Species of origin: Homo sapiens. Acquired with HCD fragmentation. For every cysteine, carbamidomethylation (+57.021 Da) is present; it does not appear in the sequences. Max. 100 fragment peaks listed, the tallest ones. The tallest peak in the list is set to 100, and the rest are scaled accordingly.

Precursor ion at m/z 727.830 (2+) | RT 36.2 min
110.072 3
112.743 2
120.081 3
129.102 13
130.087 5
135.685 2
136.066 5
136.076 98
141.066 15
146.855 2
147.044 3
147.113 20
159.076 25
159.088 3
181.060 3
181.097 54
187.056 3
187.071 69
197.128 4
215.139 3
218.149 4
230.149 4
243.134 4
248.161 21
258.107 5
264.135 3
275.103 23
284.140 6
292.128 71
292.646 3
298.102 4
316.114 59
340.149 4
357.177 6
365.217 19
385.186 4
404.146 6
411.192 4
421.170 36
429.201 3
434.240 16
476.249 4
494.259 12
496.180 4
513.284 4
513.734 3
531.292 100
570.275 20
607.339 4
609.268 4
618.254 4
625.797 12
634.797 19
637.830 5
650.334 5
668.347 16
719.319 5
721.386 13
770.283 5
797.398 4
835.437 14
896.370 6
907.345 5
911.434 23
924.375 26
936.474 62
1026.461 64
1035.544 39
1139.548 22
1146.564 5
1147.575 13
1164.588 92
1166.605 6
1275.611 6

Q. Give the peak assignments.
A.
147.11 y1
248.16 y2
434.24 y3
531.29 y4
668.35 y5
797.40 y6
911.43 y7
1026.46 y8
513.73 y8^2
1139.55 y9
570.28 y9^2
634.80 y10^2
187.07 b2
316.11 b3
429.20 b4
924.38 b8
129.10 y1-H2O
130.09 y1-NH3
230.15 y2-H2O
513.28 y4-H2O
650.33 y5-H2O
625.80 y10-H2O^2
298.10 b3-H2O
411.19 b4-H2O
770.28 b7-NH3
907.35 b8-NH3
159.08 a2
896.37 a8
719.32 precursor-NH3^2
215.14 int(EI-CO)
243.13 int(EI)
284.14 int(PW)
385.19 int(PWT)
496.18 int(DNEH)
110.07 immonium H

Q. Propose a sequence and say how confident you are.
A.
- GEEIDNEHPWTK (prob. 0.99)

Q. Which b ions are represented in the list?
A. b2, b3, b4 and b8.

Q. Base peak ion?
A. What appears at m/z 531.292 is y4, namely the last 4 residues (PWTK), charge 1+.

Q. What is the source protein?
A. F-box/LRR-repeat protein 5 (FBXL5, Q9UKA1), residues 456 to 467.